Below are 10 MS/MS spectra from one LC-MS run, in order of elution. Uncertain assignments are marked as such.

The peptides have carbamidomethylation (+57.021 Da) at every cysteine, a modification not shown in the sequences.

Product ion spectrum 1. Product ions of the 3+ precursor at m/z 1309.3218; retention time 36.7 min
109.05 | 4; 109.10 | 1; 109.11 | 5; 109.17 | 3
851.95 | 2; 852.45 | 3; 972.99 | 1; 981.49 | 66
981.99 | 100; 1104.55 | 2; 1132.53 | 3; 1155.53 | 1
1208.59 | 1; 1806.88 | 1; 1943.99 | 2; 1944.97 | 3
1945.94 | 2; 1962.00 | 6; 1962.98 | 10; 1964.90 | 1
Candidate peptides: no peptide assigned

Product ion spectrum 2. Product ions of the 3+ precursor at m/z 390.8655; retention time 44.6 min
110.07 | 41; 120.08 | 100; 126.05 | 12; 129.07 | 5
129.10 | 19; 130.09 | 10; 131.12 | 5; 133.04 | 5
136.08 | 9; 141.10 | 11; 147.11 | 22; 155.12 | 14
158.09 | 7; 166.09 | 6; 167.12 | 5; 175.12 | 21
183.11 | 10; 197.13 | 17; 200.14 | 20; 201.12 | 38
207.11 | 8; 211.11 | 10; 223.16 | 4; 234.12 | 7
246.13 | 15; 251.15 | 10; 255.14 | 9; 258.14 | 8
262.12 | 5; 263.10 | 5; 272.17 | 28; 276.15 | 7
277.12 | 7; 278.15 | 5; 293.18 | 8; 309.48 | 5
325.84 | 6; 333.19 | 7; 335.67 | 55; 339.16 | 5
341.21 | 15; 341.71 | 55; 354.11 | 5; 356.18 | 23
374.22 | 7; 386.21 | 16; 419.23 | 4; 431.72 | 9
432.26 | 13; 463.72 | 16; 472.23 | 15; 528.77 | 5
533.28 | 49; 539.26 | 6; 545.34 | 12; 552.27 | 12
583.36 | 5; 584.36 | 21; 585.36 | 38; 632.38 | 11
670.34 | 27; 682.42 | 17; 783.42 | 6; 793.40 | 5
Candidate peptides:
* NLCLHFNPR: almost certain, 99%
Cleavages seen: 8 of 8; Termini: one end was not made by the enzyme
Peaks accounted for:
| m/z | ion |
|---|---|
| 120.08 | immonium F |
| 335.67 | y5(2+) |
| 533.28 | y4 |
| 110.07 | immonium H |
| 272.17 | y2 |
| 670.34 | y5 |
| 175.12 | y1 |
| 200.14 | a2 |
| 463.72 | y7-17(2+) |
| 386.21 | y3 |
| 472.23 | y7(2+) |
| 251.15 | int LH |
| 211.11 | b2-17 |
| 255.14 | y2-17 |
| 158.09 | y1-17 |
| 234.12 | int FN-28 |
| 783.42 | y6 |
| 262.12 | int FN |
| 133.04 | immonium C(cam) |
| 528.77 | y8(2+) |
| 223.16 | int LH-28 |

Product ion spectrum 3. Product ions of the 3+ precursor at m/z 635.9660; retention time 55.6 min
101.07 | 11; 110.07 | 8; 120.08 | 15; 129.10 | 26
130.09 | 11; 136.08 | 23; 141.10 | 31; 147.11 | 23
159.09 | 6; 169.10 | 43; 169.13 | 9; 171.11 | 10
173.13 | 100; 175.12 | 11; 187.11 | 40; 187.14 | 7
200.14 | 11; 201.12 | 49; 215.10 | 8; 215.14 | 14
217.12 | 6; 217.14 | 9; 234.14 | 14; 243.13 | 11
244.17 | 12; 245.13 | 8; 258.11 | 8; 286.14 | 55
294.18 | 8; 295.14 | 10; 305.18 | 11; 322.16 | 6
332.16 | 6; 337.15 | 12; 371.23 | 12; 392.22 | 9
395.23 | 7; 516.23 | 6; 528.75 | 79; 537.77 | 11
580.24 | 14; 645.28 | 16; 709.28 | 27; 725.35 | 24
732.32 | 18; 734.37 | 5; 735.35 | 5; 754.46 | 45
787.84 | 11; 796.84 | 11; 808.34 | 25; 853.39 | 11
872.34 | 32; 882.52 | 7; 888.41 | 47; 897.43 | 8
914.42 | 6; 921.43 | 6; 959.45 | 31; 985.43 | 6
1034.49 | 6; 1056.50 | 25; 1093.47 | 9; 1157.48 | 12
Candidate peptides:
* SLLEGQEDHYNN[+0.9840]LSASK: about even, 50%
* SLLEGQEDHYN[+0.9840]NLSASK: about even, 45%
The fragments leave the site open.
Peaks accounted for (first sequence):
| m/z | ion |
|---|---|
| 173.13 | a2 |
| 201.12 | b2 |
| 129.10 | y1-18 |
| 136.08 | immonium Y |
| 147.11 | y1 |
| 732.32 | y13(2+) |
| 234.14 | y2 |
| 796.84 | y14(2+) |
| 130.09 | y1-17 |
| 787.84 | y14-18(2+) |
| 305.18 | y3 |
| 101.07 | immonium Q |
| 853.39 | y15(2+) |
| 392.22 | y4 |
| 110.07 | immonium H |
| 897.43 | y8 |
| 217.12 | y2-17 |
| 1034.49 | y9 |
| 734.37 | y7 |

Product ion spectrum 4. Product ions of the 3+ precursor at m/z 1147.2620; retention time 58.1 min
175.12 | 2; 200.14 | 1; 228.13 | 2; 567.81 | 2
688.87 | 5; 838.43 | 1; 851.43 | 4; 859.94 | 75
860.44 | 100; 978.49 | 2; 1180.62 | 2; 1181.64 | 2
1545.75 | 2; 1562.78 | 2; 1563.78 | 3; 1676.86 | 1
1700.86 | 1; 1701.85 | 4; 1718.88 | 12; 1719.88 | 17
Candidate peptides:
* ARYSSQLANLQSLLSSLEAQLMQIRSNMER as its M+2 isotope: about even, 45%
* another sequence or form: about even, 55%
Peaks accounted for:
| m/z | ion |
|---|---|
| 860.44 | b16(2+) |
| 859.94 | y14(2+) |
| 1719.88 | b16 |
| 1718.88 | y14 |
| 851.43 | y14-17(2+) |
| 1701.85 | y14-17 |
| 228.13 | int NL |
| 175.12 | y1 |
| 200.14 | int NL-28 |
| 1700.86 | y14-18 |

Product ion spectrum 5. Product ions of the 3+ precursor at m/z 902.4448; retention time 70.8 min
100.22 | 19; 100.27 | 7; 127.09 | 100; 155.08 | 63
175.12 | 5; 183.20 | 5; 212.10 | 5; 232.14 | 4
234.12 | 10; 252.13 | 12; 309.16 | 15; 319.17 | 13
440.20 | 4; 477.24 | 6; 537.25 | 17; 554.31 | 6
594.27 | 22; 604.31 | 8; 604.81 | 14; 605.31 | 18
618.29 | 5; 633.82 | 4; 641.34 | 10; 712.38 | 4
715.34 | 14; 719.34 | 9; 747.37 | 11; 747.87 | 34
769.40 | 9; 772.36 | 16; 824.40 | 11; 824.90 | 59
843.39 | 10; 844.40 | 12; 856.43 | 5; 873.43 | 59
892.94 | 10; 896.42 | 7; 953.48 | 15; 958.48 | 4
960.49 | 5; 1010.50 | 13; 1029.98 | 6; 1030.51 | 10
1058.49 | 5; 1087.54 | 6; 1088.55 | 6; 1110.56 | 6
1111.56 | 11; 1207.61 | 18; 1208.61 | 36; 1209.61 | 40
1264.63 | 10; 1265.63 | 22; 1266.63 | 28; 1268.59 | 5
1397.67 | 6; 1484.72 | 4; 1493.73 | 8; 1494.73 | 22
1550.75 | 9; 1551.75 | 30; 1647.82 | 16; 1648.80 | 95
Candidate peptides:
* AKAAEMVPDLPSPPM[+15.9949]EAPAPASNPSGR as its M+1 isotope: less likely, 20%
* AKAAEM[+15.9949]VPDLPSPPMEAPAPASNPSGR as its M+1 isotope: less likely, 10%
* AKAAEMVPDLPSPP[+15.9949]MEAPAPASNPSGR as its M+1 isotope: less likely, 10%
* another sequence or form: about even, 60%
The fragments leave the site open.
Peaks accounted for (first sequence):
| m/z | ion |
|---|---|
| 127.09 | b3-18(2+) |
| 747.87 | y15(2+) |
| 1551.75 | b15 |
| 1494.73 | y15 |
| 309.16 | y6(2+) |
| 953.48 | y10 |
| 319.17 | y3 |
| 896.42 | parent-17(3+) |
| 1397.67 | y14 |
| 477.24 | y10(2+) |
| 175.12 | y1 |
| 856.43 | y9 |
| 232.14 | y2 |

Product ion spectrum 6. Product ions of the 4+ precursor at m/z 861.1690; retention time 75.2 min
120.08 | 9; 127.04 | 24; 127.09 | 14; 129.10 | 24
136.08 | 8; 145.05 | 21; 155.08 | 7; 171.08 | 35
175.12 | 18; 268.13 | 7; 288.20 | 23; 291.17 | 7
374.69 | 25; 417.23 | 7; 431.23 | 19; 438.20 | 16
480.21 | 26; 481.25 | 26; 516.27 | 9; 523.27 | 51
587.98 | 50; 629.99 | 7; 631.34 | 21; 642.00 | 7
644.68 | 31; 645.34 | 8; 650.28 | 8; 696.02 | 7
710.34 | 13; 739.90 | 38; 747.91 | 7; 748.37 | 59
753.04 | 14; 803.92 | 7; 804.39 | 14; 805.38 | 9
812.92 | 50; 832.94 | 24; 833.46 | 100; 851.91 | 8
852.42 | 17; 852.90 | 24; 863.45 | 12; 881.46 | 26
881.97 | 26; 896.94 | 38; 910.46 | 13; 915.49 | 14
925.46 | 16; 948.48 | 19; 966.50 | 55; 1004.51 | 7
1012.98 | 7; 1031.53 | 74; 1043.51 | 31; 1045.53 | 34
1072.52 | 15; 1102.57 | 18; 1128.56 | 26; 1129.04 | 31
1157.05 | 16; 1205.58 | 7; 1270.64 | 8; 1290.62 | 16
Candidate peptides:
* LLEGEDAHLSSSQFSSGSQSSRDVTSSSRQIR as its M+3 isotope: about even, 60%
* another sequence or form: about even, 40%
Peaks accounted for:
| m/z | ion |
|---|---|
| 833.46 | y7 |
| 288.20 | y2 |
| 175.12 | y1 |
| 710.34 | b7-18 |
| 910.46 | y17-18(2+) |
| 120.08 | immonium F |
| 803.92 | y14(2+) |
| 417.23 | y7(2+) |

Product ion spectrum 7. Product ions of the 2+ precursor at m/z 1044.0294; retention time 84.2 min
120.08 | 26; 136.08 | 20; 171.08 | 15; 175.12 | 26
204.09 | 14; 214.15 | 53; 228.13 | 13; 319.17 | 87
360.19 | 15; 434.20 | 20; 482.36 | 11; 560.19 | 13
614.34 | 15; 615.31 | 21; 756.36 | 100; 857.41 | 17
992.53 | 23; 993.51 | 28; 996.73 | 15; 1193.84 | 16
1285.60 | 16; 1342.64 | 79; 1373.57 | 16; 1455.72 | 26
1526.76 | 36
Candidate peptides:
* QIVGYAIGTQQATPGPAN[+0.9840]SGR: highly likely, 90%
Cleavages seen: 9 of 20
Peaks accounted for:
| m/z | ion |
|---|---|
| 756.36 | y8 |
| 319.17 | y3 |
| 1342.64 | y14 |
| 214.15 | a2 |
| 1526.76 | y16 |
| 175.12 | y1 |
| 1455.72 | y15 |
| 615.31 | b6-17 |
| 136.08 | immonium Y |
| 434.20 | y4 |
| 857.41 | y9 |
| 1285.60 | y13 |

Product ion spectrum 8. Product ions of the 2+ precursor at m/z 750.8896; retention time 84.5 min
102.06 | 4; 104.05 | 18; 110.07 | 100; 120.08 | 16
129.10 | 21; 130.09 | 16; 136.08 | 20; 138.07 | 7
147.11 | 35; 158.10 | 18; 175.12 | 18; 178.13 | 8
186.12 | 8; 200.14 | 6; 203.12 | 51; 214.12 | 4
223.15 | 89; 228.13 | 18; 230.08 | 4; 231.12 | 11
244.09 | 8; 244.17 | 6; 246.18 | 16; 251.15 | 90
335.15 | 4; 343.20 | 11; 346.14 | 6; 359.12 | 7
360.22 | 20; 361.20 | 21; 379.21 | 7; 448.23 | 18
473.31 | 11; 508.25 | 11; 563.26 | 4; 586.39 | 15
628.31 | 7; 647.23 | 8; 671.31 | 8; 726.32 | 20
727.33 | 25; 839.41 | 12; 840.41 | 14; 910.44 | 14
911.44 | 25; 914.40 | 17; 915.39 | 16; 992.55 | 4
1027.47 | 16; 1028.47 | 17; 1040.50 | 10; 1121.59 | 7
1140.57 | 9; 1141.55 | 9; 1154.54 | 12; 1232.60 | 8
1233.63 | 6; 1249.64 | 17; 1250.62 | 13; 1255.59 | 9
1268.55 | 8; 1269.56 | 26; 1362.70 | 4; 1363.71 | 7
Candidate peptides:
* HLQEYQ[+0.9840]DLLNVK: highly likely, 95%
Cleavages seen: 10 of 11
Peaks accounted for:
| m/z | ion |
|---|---|
| 110.07 | immonium H |
| 251.15 | b2 |
| 223.15 | a2 |
| 147.11 | y1 |
| 129.10 | y1-18 |
| 361.20 | b3-18 |
| 360.22 | y3 |
| 136.08 | immonium Y |
| 228.13 | int LN |
| 1028.47 | b8 |
| 246.18 | y2 |
| 130.09 | y1-17 |
| 915.39 | b7 |
| 586.39 | y5 |
| 1250.62 | y10 |
| 508.25 | b4 |
| 473.31 | y4 |
| 343.20 | y3-17 |
| 1255.59 | b10 |
| 1141.55 | b9 |
| 1232.60 | y10-18 |
| 186.12 | int NV-28 |
| 671.31 | b5 |
| 379.21 | b3 |
| 1363.71 | y11 |
| 200.14 | int LN-28 |
| 102.06 | immonium E |
| 214.12 | int NV |

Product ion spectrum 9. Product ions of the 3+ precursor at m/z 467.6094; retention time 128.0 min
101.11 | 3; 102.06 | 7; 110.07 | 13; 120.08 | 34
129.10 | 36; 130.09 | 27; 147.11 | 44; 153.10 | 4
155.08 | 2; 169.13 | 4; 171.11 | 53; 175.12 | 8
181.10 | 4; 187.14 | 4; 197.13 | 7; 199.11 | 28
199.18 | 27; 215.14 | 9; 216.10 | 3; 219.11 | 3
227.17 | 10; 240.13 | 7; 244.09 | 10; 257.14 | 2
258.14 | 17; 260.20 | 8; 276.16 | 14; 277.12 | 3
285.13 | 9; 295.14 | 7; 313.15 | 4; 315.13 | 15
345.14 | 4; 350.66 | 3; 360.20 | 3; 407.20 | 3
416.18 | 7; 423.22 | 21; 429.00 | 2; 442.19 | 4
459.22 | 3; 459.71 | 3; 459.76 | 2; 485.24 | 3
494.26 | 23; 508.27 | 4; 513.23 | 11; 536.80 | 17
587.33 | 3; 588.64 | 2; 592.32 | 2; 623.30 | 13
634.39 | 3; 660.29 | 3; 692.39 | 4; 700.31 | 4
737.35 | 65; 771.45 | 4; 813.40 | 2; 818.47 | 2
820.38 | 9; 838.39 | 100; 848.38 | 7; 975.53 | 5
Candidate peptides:
* LLTPGFHFNILK as its M+1 isotope: almost certain, 99%
Cleavages seen: 9 of 11
Peaks accounted for:
| m/z | ion |
|---|---|
| 147.11 | y1 |
| 129.10 | y1-18 |
| 120.08 | immonium F |
| 130.09 | y1-17 |
| 199.18 | a2 |
| 536.80 | y9(2+) |
| 110.07 | immonium H |
| 227.17 | b2 |
| 260.20 | y2 |
| 975.53 | y8 |
| 771.45 | y6 |
| 187.14 | y3(2+) |
| 634.39 | y5 |
| 587.33 | y10(2+) |
| 101.11 | immonium K |
| 459.76 | y7(2+) |

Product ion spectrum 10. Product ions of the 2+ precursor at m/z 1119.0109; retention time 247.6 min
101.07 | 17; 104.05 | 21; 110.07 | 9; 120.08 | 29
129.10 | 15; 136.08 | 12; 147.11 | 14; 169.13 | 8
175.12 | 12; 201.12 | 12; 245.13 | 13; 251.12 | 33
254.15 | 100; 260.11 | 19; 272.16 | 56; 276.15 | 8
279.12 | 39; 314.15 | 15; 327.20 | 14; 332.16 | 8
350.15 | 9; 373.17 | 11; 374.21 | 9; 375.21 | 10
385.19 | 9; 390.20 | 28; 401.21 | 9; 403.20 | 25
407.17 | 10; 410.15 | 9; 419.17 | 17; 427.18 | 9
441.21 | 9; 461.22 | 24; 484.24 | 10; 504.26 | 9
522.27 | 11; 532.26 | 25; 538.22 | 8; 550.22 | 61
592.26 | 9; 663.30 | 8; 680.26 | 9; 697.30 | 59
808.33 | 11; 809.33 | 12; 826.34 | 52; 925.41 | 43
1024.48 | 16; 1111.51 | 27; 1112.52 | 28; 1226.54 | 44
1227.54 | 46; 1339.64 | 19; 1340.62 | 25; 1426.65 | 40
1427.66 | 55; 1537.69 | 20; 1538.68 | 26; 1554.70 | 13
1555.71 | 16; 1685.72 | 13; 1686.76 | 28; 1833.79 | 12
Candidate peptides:
* ASIMFMQSIDSVVEFCNEK as its M+2 isotope: more likely than not, 80%
* ASIMFMQ[+0.9840]SIDSVVEFCNEK as its M+1 isotope: less likely, 20%
Deamidation and a 13C precursor both add about 1 Da.
Peaks accounted for (first sequence):
| m/z | ion |
|---|---|
| 254.15 | b3-18 |
| 550.22 | y4 |
| 697.30 | y5 |
| 272.16 | b3 |
| 1427.66 | y12 13C |
| 826.34 | y6 |
| 1227.54 | y10 13C |
| 1226.54 | y10 |
| 925.41 | y7 |
| 1426.65 | y12 |
| 279.12 | int MF |
| 251.12 | int MF-28 |
| 120.08 | immonium F |
| 390.20 | y3 |
| 1112.52 | y9 13C |
| 1111.51 | y9 |
| 1538.68 | y13-17 13C |
| 403.20 | b4 |
| 532.26 | b5-18 |
| 104.05 | immonium M |
| 1537.69 | y13-17 |
| 260.11 | int MQ |
| 101.07 | immonium Q |
| 1555.71 | y13 13C |
| 1024.48 | y8 |
| 314.15 | int SIM-18 |
| 129.10 | y1-18 |
| 147.11 | y1 |
| 1554.70 | y13 |
| 245.13 | int IM |
| 201.12 | int SI |
| 809.33 | y6-18 13C |
| 373.17 | y3-17 |
| 808.33 | y6-18 |
| 375.21 | a4 |
| 407.17 | int FMQ |
| 385.19 | b4-18 |
| 410.15 | int MFM |
| 276.15 | y2 |
| 663.30 | b6-18 |
| 332.16 | int SIM |
| 538.22 | int MFMQ |

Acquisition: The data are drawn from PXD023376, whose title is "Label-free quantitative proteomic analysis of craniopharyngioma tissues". Derived from Homo sapiens. Sample conditions: material: tumor tissue; clinical group: adamantinomatous craniopharyngioma. Digestion was done with trypsin. Instrument: Q Exactive Plus (fragmentation by HCD).